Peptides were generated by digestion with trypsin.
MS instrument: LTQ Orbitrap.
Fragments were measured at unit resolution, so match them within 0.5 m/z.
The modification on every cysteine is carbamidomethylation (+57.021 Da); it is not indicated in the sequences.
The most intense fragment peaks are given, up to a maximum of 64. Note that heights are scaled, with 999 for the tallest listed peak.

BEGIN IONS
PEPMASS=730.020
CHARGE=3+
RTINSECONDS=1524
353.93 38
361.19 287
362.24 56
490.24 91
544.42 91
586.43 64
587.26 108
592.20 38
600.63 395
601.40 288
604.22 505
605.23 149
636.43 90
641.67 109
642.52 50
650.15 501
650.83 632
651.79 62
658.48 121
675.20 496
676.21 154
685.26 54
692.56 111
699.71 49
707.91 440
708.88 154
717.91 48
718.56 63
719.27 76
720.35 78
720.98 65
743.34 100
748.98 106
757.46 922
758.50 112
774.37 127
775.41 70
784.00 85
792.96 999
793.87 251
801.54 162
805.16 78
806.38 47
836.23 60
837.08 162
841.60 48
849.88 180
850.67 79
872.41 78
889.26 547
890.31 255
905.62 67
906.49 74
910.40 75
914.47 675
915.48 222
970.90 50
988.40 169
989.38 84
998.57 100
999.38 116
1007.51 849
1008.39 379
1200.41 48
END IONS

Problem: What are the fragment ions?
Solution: y2 at 361.19, y2 iso1 at 362.24, y3 at 490.24, b9 2+ at 544.42, y4-NH3 at 587.26, b10 2+ at 600.63, y4 at 604.22, y4 iso1 at 605.23, b11 2+ at 650.15, y5 at 675.20, y5 iso1 at 676.21, y12 2+ at 692.56, b12 2+ at 707.91, y13 2+ at 748.98, b13 2+ at 757.46, y6 at 774.37, y6 iso1 at 775.41, b14-H2O 2+ at 784.00, b14 2+ at 792.96, b6 at 805.16, b15 2+ at 849.88, y7-NH3 at 872.41, y7 at 889.26, y7 iso1 at 890.31, b16 2+ at 914.47, y8 at 988.40, y8 iso1 at 989.38, b17-H2O 2+ at 998.57, b17 2+ at 1007.51, b10 at 1200.41

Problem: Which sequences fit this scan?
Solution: FEYHDIPANLVDVANEWR
Reliability: secure, 99%

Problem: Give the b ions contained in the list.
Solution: b6, b9, b10, b11, b12, b13, b14, b15, b16 and b17.

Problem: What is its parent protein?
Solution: Elongation factor G (fusA, A0A2N4TKK0, Ralstonia pickettii), residues 202 to 219.

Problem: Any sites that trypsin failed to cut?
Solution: None.